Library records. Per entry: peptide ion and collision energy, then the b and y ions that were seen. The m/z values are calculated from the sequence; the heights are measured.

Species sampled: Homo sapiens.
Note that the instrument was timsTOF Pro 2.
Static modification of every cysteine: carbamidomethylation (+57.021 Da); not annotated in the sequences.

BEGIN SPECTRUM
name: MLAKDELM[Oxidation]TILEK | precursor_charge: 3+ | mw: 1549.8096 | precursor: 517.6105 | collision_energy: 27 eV
ProductMz|I|annotation
389.239|999|y3
432.249|979|y7++
496.770|899|y8++
603.371|999|y5
750.407|559|y6
992.533|460|y8
1107.560|539|y9
END SPECTRUM

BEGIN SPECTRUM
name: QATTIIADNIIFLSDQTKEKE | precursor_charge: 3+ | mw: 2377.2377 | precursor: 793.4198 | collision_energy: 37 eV
ProductMz|I|annotation
200.103|889|b2
276.155|270|y2
301.151|100|b3
381.703|789|y6++
402.198|300|b4
439.217|290|y7++
515.282|330|b5
533.293|410|y4
539.275|320|y9++
612.809|420|y10++
628.366|240|b6
634.341|110|y5
669.351|669|y11++
762.399|380|y6
782.914|480|y13++
814.430|679|b8
840.428|260|y14++
875.947|569|y15++
877.426|260|y7
932.489|370|y16++
964.458|529|y8
989.031|500|y17++
1039.554|519|y18++
1041.557|420|b10
1077.542|360|y9
1090.078|110|y19++
1125.597|999|y20++
1224.611|609|y10
1337.695|110|y11
1450.779|250|y12
1679.849|390|y14
END SPECTRUM

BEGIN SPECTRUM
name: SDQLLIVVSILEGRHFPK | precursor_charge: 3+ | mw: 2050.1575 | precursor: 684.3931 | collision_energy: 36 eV
ProductMz|I|annotation
244.166|526|y2
444.209|408|b4
641.867|329|y11++
684.394|683|y5
747.943|513|y13++
769.445|408|b7
868.514|329|b8
904.507|999|b16++
1183.658|302|y10
END SPECTRUM

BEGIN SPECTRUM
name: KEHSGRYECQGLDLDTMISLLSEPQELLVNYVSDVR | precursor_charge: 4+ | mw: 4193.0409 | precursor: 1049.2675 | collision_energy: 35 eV
ProductMz|I|annotation
274.187|839|y2
389.214|579|y3
476.246|639|y4
476.248|210|y8++
574.251|999|b9++
575.315|529|y5
738.378|230|y6
766.409|330|y13++
830.931|120|y14++
852.421|440|y7
951.489|250|y8
987.531|509|y17++
1064.573|390|y9
1067.488|470|b18++
1177.658|110|y10
1224.088|100|b21++
1267.604|360|b22++
1332.126|250|b23++
END SPECTRUM

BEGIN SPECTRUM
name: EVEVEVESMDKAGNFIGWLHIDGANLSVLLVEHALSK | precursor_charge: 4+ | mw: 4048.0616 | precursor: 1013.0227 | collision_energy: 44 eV
ProductMz|I|annotation
229.118|999|b2
347.229|132|y3
358.161|891|b3
418.266|662|y4
448.764|674|y8++
457.229|614|b4
505.306|554|y9++
554.840|361|y10++
555.325|325|y5
586.272|409|b5
638.292|337|b11++
654.898|782|y12++
684.367|470|y6
685.340|746|b6
775.949|337|y15++
783.436|602|y7
814.383|289|b7
890.004|638|y17++
896.520|650|y8
901.415|409|b8
958.534|650|y18++
1009.604|397|y9
1015.076|325|y19++
1108.672|578|y10
1136.626|457|y21++
1147.482|120|b10
1193.168|650|y22++
1195.704|132|y11
1266.702|120|y23++
1278.607|253|b23++
1308.789|421|y12
1371.147|120|b25++
1387.753|566|y26++
1471.205|301|b27++
1520.740|505|b28++
END SPECTRUM

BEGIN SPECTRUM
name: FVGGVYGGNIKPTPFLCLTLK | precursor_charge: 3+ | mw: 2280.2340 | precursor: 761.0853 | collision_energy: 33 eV
ProductMz|I|annotation
247.144|298|b2
361.187|819|b4
460.255|500|b5
496.286|617|y8++
595.322|298|b12++
595.336|244|y10++
634.359|298|y5
659.384|755|y11++
772.947|287|y13++
829.969|542|y15++
904.464|117|b17++
911.500|510|y16++
961.006|659|b18++
961.034|510|y17++
989.545|755|y18++
991.565|117|y8
1018.056|999|y19++
1067.590|393|y20++
1068.072|478|b20++
1092.584|287|b11
1092.612|106|y9
1189.636|574|b12
1189.665|213|y10
1290.684|117|b13
1317.760|106|y11
END SPECTRUM